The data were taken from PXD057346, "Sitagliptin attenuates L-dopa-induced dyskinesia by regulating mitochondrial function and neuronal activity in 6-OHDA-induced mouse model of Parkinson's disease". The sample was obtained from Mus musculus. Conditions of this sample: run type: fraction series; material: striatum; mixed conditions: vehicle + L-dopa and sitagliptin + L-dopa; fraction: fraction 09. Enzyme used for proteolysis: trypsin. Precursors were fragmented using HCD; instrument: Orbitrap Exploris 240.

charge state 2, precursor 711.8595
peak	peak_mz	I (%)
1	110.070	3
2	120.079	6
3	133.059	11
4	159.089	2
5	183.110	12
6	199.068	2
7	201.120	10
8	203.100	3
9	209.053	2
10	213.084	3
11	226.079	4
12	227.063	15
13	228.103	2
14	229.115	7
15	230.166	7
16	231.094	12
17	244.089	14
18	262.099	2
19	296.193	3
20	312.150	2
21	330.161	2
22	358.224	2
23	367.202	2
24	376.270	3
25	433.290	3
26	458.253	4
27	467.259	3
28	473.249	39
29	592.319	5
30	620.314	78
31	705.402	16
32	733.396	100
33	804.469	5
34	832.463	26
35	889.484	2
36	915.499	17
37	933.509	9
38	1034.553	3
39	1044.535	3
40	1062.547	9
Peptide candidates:
  [TMT6plex]-GADFLVTEVEN [0.99]
PTMs: a TMT 6/10/11-plex tag on the N-terminus | Chemical formula: C60[13C]4H100N13[15N]O22 | Error: -13.8 ppm | Share of listed intensity explained: 89% | Bonds covered: 9 of 10 | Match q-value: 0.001 | Source protein: Pyruvate kinase PKM (Pkm, P52480) | Position in protein: 189-199 | Species: Mus musculus
Ion assignments: imm(F) 120.079; y1 133.059; internal-VT-H2O 183.110; internal-VT 201.120; internal-TE-CO 203.100; internal-TE-H2O 213.084; internal-EV 229.115; whole tag 230.166; internal-TE 231.094; y2-H2O 244.089; y2 262.099; internal-VTE-H2O 312.150; internal-VTE 330.161; b2 358.224; b3 473.249; a4 592.319; b4 620.314; a5 705.402; b5 733.396; a6 804.469; b6 832.463; b7-H2O 915.499; b7 933.509; a8 1034.553; b8-H2O 1044.535; b8 1062.547